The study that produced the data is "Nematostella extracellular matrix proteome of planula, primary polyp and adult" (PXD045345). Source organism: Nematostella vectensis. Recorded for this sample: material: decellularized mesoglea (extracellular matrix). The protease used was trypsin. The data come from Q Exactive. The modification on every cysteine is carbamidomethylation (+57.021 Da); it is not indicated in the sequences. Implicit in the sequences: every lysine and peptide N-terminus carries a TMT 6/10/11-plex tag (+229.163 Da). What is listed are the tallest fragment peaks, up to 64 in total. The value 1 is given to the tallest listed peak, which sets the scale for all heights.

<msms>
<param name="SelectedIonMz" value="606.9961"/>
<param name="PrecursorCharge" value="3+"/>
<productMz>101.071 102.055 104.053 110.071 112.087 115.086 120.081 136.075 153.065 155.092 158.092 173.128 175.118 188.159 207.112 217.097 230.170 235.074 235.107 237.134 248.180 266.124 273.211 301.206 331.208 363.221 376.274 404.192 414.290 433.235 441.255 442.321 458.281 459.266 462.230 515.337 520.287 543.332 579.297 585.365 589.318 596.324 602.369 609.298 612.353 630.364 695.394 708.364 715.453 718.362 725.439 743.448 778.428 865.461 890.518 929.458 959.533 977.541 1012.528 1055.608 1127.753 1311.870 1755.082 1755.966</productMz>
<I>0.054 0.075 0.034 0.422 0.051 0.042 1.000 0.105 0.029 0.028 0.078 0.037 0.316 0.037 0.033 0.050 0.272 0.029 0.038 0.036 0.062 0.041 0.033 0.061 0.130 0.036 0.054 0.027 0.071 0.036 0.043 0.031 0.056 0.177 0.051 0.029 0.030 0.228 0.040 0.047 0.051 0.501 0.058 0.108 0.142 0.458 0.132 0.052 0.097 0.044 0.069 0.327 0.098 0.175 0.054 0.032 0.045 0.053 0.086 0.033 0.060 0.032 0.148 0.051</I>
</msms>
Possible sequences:
1) ALESLFSM[Oxidation]VHQGVR [99%]
Elemental formula: C77[13C]4H132N21[15N]O23S
Theoretical neutral mass: 1817.9661 Da
Precursor mass error: +0.2 ppm
Protein match: Dynein heavy chain, cytoplasmic (NEMVEDRAFT_v1g241316, A7RXA1)
Position in protein: 2454-2467
Taxon: Nematostella vectensis
Neutral mass: 1817.966 Da
Order not fixed by the main ion series: G12-V13
Marked peaks: {"immonium F": 120.081, "y5": 596.324, "b4": 630.364, "immonium H": 110.071, "b5": 743.448, "y1": 175.118, "whole tag": 230.170, "b3": 543.332, "y4": 459.266, "y8-CH4SO": 865.461, "b4-H2O": 612.353, "y6": 695.394, "y3": 331.208, "y7-CH4SO": 778.428, "a5": 715.453, "y9-CH4SO": 1012.528, "y1-NH3": 158.092, "immonium E": 102.055, "b2": 414.290, "b5-H2O": 725.439, "b1": 301.206, "a4": 602.369, "b6": 890.518, "immonium Q": 101.071, "b7": 977.541, "immonium R-NH3": 112.087, "internal-FS-H2O": 217.097, "b7-H2O": 959.533, "y4-H2O": 441.255, "internal-HQ": 266.124, "y5-NH3": 579.297, "internal-FS": 235.107, "internal-VH": 237.134, "immonium M": 104.053, "internal-FS-CO": 207.112, "a1": 273.211, "y8": 929.458, "internal-SM[Oxidation]": 235.074, "a3": 515.337}